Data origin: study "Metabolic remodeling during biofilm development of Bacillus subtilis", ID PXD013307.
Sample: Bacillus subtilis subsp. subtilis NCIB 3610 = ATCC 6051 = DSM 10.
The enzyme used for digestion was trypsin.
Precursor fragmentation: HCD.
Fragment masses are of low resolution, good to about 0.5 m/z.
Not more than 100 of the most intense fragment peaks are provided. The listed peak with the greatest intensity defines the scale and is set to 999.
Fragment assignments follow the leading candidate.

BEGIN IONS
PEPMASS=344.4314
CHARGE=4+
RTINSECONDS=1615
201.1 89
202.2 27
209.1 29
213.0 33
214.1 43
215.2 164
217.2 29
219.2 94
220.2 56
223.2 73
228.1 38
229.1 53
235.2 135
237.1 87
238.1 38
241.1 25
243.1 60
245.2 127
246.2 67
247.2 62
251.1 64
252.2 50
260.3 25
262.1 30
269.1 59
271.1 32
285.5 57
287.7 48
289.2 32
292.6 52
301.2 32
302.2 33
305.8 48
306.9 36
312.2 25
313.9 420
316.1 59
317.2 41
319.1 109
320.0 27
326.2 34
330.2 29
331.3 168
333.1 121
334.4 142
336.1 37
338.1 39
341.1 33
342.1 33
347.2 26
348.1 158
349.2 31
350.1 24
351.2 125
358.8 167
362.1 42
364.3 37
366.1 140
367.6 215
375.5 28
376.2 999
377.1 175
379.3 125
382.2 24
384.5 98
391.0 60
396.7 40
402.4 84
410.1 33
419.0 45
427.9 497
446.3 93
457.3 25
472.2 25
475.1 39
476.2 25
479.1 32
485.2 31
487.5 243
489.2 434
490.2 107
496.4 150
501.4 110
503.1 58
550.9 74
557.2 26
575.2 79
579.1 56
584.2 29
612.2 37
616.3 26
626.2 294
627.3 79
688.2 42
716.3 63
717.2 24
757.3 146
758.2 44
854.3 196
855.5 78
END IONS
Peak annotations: 262.1 y2 +SR; 319.1 y3 +G; 376.2 y4 +G; 489.2 y5 +I; 626.2 y6 +H; 313.9 y6^2+; 757.3 y7 +M; 379.3 y7^2+; 854.3 y8 +P; 427.9 y8^2+; 496.4 y9^2+ +H; 331.3 y9^3+; 402.4 y11^3+ +NV; 366.1 b4-H2O or b7-H2O^2+; 377.1 y4 M+1; 490.2 y5 M+1; 627.3 y6 M+1; 758.2 y7 M+1
Proposed sequence: GLNVHPMHIGGSR
Match confidence: 0.99
Mods: none
Elemental formula: C58H95N21O16S
Calculated monoisotopic mass: 1373.6986 Da
Mass error: -1.6 ppm
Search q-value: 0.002
Protein's organism: Bacillus subtilis
Precursor neutral mass: 1373.696 Da
Order not shown by the fragments: G1-L2, N3-V4, S12-R13